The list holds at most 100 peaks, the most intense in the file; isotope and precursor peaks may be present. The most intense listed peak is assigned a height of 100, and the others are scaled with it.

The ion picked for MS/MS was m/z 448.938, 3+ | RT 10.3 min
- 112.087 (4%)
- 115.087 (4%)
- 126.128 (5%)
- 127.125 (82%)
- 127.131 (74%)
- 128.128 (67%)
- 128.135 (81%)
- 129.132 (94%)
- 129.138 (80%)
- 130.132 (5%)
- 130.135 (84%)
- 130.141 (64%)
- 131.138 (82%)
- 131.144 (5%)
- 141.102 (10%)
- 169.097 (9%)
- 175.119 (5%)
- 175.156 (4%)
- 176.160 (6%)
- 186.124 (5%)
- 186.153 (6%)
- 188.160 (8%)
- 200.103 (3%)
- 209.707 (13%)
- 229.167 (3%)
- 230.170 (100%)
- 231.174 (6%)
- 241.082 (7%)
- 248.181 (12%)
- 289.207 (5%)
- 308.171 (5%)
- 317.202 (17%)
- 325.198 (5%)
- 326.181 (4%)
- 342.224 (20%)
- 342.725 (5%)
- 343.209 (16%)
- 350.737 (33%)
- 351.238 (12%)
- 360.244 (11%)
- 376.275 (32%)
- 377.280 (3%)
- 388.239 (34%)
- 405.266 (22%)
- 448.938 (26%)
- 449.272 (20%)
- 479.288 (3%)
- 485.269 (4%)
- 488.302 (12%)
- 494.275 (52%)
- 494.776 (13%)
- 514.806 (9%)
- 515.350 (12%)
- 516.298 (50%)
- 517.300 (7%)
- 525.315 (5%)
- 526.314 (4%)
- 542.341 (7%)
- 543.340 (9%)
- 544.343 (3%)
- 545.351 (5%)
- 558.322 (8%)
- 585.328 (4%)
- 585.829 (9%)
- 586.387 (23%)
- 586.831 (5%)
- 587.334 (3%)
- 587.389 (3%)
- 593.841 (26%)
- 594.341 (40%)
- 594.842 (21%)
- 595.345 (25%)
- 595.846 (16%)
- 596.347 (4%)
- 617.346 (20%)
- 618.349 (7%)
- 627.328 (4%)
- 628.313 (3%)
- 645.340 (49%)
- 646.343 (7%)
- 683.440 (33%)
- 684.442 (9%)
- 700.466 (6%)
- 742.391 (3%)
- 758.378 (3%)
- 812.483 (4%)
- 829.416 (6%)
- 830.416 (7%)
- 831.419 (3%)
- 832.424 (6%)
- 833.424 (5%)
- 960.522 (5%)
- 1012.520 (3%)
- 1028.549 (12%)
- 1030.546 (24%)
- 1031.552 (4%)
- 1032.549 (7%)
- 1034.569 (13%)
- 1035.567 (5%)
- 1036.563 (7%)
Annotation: 376.275 y1, 700.466 y4, 350.737 y4++, 479.288 y6++, 514.806 y7++, 317.202 b1, 388.239 b2, 516.298 b3, 645.340 b4, 742.391 b5, 485.269 b7++, 515.350 y2-NH3, 586.387 y3-NH3, 683.440 y4-NH3, 342.224 y4-NH3++, 812.483 y5-NH3, 627.328 b4-H2O, 628.313 b4-NH3, 289.207 a1, 360.244 a2, 488.302 a3, 617.346 a4, 448.938 precursor+++, 325.198 internal PAR, 112.087 imm R-NH3, 230.170 whole tag, 126.128 reporter ion, 127.125 reporter ion, 127.131 reporter ion, 128.128 reporter ion, 128.135 reporter ion, 129.132 reporter ion, 129.138 reporter ion, 130.132 reporter ion, 130.135 reporter ion, 130.141 reporter ion, 131.138 reporter ion, 131.144 reporter ion, 231.174 whole tag M+1, 342.725 y4-NH3++ M+1, 351.238 y4++ M+1, 377.280 y1 M+1, 449.272 precursor+++ M+1, 517.300 b3 M+1, 587.389 y3-NH3 M+1, 618.349 a4 M+1, 646.343 b4 M+1, 684.442 y4-NH3 M+1
Top candidate: [+229.1629]-SAQEPARK[+229.1629] - high
PTMs: a TMT 6/10/11-plex tag on the N-terminus and a TMT 6/10/11-plex tag on K8
Calculated monoisotopic mass: 1343.7927 Da
Source protein: DnaJ homolog subfamily B member 1 (DNAJB1, P25685)
Position in protein: 151-158
Organism: Homo sapiens
Order taken from the database: A6-R7

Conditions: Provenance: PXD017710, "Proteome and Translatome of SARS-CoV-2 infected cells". The sample was sourced from Homo sapiens. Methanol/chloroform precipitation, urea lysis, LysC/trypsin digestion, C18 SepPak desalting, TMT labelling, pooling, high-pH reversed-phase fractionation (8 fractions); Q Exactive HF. The sample: run type: fraction series; material: cells; fraction: 4. Cleavage enzyme: trypsin. Instrument: Q Exactive HF, HCD.